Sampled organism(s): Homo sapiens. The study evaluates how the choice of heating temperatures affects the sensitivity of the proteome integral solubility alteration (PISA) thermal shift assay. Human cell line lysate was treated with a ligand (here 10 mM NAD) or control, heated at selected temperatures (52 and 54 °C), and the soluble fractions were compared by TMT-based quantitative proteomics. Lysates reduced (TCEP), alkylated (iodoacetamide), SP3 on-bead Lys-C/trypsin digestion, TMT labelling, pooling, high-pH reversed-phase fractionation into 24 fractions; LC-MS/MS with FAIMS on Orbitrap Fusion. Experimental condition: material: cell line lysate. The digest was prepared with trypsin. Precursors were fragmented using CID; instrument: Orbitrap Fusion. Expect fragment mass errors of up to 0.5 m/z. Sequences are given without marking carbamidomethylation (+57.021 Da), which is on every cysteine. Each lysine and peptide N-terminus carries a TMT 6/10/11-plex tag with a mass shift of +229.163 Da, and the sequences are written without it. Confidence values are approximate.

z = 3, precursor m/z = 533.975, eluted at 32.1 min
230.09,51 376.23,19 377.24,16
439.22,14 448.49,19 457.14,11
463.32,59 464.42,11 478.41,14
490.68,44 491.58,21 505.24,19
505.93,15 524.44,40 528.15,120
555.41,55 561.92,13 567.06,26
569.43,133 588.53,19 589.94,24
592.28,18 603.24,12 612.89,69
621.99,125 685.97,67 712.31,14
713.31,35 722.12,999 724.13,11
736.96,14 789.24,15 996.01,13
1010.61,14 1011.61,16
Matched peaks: 528.15: prec-H2O³⁺ | 555.41: y8²⁺ | 569.43: b8²⁺
ID: FNVPVSLESK with a sodium ion in place of a proton (+21.982 Da) (unlocalised), toss-up